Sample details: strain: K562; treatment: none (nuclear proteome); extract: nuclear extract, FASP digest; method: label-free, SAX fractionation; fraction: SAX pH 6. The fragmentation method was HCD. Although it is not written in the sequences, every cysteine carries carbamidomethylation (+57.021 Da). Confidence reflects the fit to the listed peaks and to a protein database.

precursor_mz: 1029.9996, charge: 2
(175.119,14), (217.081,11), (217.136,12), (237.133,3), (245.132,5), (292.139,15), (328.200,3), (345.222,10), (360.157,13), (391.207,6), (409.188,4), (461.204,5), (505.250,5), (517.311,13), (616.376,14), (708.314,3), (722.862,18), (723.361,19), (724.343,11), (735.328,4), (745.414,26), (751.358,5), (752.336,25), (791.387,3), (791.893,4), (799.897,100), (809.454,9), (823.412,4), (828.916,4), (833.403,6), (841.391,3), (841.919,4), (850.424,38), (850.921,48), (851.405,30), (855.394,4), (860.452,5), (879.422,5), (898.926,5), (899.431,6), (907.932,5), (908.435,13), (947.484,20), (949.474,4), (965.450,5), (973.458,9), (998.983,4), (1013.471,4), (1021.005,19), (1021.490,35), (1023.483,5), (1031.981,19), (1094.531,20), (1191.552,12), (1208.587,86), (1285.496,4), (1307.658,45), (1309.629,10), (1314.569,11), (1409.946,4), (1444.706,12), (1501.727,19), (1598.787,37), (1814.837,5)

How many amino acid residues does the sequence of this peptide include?
Peptide length = 19 residues.

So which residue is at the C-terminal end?
Arginine, R.

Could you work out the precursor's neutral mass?
First m/z − 1.00728, then × 2: 2057.985 Da.

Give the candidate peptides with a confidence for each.
IMDTPGHVNFSDEVTAGLR (99%)

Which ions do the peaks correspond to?
y1 175.119
internal DT 217.081
a2 217.136
internal HV 237.133
b2 245.132
internal PGH 292.139
y3-NH3 328.200
y3 345.222
b3 360.157
internal PGHV 391.207
b4 461.204
internal PGHVN 505.250
y5 517.311
y6 616.376
y13 2+ 722.862
y13 2+ 13C 723.361
a7 724.343
y7 745.414
b7 752.336
y15-NH3 2+ 791.387
y15-NH3 2+ 13C 791.893
y15 2+ 799.897
a8 823.412
b8-H2O 833.403
y16-NH3 2+ 841.919
y16 2+ 850.424
y16 2+ 13C 850.921
b8 851.405
y8 860.452
y17-H2O 2+ 898.926
y17-NH3 2+ 899.431
y17 2+ 907.932
y9 947.484
b9 965.450
y18 2+ 973.458
prec-H2O 2+ 1021.005
prec-NH3 2+ 1021.490
y10 1094.531
y11-NH3 1191.552
y11 1208.587
y12 1307.658
b12 1314.569
y13 1444.706
y14 1501.727
y15 1598.787
y17 1814.837

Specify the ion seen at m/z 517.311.
The peak at m/z 517.311 is assigned to y5, which represents the last 5 residues (TAGLR), charge 1+.

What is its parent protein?
116 kDa U5 small nuclear ribonucleoprotein component (EFTUD2, Q15029), residues 202 to 220.

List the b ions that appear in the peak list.
b2, b3, b4, b7, b8, b9 and b12.